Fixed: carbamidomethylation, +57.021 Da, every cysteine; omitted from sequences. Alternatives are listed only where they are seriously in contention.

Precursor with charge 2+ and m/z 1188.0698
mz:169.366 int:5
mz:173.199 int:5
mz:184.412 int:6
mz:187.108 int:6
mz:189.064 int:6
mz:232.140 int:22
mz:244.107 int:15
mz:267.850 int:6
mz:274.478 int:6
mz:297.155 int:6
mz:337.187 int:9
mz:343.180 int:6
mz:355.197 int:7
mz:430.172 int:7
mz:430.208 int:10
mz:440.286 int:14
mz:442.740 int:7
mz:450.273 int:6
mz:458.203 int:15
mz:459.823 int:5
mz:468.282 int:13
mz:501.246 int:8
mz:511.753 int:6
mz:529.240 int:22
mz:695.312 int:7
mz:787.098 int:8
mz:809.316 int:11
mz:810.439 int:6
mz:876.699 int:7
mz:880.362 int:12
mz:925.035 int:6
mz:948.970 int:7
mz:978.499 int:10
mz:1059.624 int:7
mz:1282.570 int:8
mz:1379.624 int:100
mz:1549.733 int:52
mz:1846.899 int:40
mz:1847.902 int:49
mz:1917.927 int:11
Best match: DVGWAPSIGLPTSTIASCSQDGR
Probability correct: 90%
PTMs: only the fixed ones; Elemental formula: C100H159N29O36S; Precursor mass error: +1.1 ppm; Bonds covered: 8 of 22; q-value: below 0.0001; Protein match: Protein SEC13 homolog (sec13, A0A8P4JZ75); Location: 242-264; Residues whose order the peaks leave open: D1-W4, P6-I8, G9-L10, T12-I15, S17-D21, G22-R23
Fragment matches: a2 = 187.108, y2 = 232.140, int GW = 244.107, int PSIG = 355.197, a4 = 430.208, b4 = 458.203, int PSIGL = 468.282, a5 = 501.246, b5 = 529.240, b7-H2O = 695.312, y7 = 809.316, y8 = 880.362, b10-H2O = 978.499, y12 = 1282.570, y13 = 1379.624, y15 = 1549.733, y18 = 1846.899, y18 iso1 = 1847.902, y19 = 1917.927

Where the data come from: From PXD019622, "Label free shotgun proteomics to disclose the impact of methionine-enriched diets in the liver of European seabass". Sample source (organism): Dicentrarchus labrax. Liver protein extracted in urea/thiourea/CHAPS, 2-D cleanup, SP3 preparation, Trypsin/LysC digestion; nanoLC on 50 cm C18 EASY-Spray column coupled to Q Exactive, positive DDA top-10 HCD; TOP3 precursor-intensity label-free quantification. Sample conditions: material: liver; time: 85 days of feeding. Protein digestion was performed with trypsin. MS instrument: Q Exactive.